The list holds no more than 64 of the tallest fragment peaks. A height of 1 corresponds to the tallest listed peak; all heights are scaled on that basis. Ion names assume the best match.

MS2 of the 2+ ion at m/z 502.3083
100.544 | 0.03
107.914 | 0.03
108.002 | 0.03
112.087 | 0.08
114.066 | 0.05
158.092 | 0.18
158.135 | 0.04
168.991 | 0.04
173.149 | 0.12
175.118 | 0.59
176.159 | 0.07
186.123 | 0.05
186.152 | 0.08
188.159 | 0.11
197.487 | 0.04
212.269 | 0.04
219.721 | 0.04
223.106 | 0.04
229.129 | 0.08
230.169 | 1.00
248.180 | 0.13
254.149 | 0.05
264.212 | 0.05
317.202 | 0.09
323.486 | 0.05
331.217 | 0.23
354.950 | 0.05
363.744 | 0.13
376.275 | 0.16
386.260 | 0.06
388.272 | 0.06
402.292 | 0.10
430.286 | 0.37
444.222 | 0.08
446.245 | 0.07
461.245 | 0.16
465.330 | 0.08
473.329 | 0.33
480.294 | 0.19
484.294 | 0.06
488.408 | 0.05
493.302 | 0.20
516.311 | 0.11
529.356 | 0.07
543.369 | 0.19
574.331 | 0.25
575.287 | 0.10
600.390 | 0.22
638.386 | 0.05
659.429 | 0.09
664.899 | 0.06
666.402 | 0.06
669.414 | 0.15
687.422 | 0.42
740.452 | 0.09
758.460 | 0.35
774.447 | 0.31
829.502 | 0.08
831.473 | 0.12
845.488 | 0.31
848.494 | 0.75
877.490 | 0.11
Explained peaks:
112.087 → Imm-R-NH3
158.092 → y1-NH3
175.118 → y1
229.129 → y2-NH3
230.169 → whole tag
331.217 → b1
402.292 → a2
430.286 → b2
444.222 → y5-NH3
461.245 → y5
493.302 → prec-H2O++
543.369 → b3
574.331 → y6
600.390 → b4
659.429 → a5
669.414 → b5-H2O
687.422 → b5
740.452 → b6-H2O
758.460 → b6
829.502 → b7
Best match: [TMT6plex]-TVIGSAAR [confident, 98%]
Elemental formula: C40[13C]4H79N12[15N]O13 | Calculated monoisotopic mass: 1002.6025 Da | Precursor error: -0.4 ppm | Intensity explained: 52% | Cleavages seen: 7 of 7 | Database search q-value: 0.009

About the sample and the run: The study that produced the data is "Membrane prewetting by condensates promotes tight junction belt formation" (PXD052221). Organism of origin: Canis lupus familiaris. APEX2 biotin-phenol labelling, SP3 digestion with trypsin, TMT10plex labelling, high-pH fractionation into 6 fractions, nanoLC on Orbitrap Fusion Lumos, data-dependent acquisition. Experimental condition: strain: MDCK-II. Proteins were subjected to digestion with trypsin. Instrument: Orbitrap Fusion Lumos.